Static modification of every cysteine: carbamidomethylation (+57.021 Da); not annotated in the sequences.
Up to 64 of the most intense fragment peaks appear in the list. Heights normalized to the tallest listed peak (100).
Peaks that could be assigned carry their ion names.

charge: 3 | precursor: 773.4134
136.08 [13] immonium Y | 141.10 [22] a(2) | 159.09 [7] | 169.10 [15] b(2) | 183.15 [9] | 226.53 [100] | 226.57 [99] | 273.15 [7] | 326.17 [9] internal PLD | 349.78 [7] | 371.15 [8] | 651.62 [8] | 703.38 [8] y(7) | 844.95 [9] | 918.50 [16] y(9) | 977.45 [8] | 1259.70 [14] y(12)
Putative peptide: APLDYADLTVIDLSKADTLAGR
Confidence: 60%
Could also be: another sequence or form (40%)
Precursor neutral mass: 2317.218 Da

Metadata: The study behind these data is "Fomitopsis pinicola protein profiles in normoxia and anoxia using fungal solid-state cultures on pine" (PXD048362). The sample derives from Fomitopsis pinicola. Cleaved with trypsin. Acquisition instrument: Orbitrap Exploris 480.